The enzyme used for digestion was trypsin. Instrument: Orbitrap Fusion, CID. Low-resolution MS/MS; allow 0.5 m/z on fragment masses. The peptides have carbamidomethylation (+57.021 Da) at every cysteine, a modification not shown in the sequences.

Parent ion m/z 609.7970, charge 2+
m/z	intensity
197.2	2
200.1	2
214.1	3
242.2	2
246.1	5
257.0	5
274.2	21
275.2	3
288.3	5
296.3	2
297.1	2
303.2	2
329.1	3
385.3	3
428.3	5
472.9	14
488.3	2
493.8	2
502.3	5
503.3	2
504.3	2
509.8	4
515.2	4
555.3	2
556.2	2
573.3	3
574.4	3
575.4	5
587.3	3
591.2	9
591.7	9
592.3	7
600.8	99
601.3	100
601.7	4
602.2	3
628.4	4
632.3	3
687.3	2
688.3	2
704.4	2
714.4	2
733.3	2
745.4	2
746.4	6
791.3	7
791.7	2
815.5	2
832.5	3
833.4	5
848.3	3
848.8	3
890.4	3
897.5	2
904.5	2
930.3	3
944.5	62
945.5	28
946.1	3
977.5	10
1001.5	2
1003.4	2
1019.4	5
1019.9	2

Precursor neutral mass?
1217.579 Da, from (m/z − 1.00728) × 2.

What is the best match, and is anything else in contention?
1. AQEVSESELAR	highly likely

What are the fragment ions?
mz,ion
600.8,p-18^2
791.3,y7
246.1,y2
1019.4,y9
575.4,y5
428.3,b4
515.2,b5
329.1,b3
890.4,y8
687.3,y6-17
704.4,y6
1001.5,y9-18
714.4,b7-17
200.1,b2
488.3,y4

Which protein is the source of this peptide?
C3H1-type domain-containing protein (AB1Y20_005488, A0AB34J6P6), residues 6146 to 6156.

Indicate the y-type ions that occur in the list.
y2, y4, y5, y6, y7, y8 and y9.

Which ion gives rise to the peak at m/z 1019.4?
The peak at m/z 1019.4 comes from y9, that is, the last 9 residues (EVSESELAR), charge 1+.